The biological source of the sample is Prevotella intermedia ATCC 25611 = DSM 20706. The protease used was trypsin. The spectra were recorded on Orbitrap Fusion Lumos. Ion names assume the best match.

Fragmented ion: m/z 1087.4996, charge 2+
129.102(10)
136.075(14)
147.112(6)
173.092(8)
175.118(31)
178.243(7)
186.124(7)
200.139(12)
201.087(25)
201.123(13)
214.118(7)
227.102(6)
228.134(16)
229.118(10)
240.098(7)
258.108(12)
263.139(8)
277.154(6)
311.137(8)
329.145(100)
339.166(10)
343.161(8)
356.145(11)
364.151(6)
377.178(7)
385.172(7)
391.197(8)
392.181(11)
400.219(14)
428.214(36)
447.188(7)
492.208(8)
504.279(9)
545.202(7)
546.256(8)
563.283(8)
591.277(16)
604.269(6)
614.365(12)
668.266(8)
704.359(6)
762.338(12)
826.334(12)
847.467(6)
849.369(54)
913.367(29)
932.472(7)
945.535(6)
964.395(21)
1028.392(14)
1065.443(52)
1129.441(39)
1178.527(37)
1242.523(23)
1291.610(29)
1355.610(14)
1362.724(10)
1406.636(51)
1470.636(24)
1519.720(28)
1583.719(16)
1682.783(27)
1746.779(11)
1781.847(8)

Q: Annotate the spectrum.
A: 136.08 immonium Y, 173.09 a2, 175.12 y1, 200.14 int QV-CO, 201.09 b2, 201.12 int ID-CO, 228.13 int QV, 229.12 int ID, 240.10 int EQ-H2O, 258.11 int EQ, 263.14 int VY, 277.15 int YI, 311.14 b3-H2O, 329.15 b3, 377.18 y3, 391.20 int QVY, 392.18 int YID, 400.22 a4, 428.21 b4, 504.28 int QVYI, 563.28 a5, 591.28 b5, 604.27 y6-CH4SO, 668.27 y6, 704.36 b6, 762.34 y8-CH4SO, 826.33 y8, 849.37 y9-CH4SO, 913.37 y9, 932.47 b8, 964.40 y10-CH4SO, 1028.39 y10, 1065.44 y11-CH4SO, 1129.44 y11, 1178.53 y12-CH4SO, 1242.52 y12, 1291.61 y13-CH4SO, 1355.61 y13, 1406.64 y14-CH4SO, 1470.64 y14, 1519.72 y15-CH4SO, 1583.72 y15, 1682.78 y16-CH4SO, 1746.78 y16, 1781.85 y17-CH4SO

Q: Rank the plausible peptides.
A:
* AEQVYIDLLTDSGTGSM[Oxidation]SDR, 99%

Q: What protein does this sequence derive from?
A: Tryptophanase (tnaA, E9RK37), residues 41 to 60; it is shared, with other genes numbering 2.

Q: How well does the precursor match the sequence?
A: That is an error of +0.1 ppm, since the calculated m/z is 1087.4995.

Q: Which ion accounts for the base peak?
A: Identity of m/z 329.145: b3 - the first 3 residues (AEQ), charge 1+.

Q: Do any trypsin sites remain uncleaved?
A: None were missed.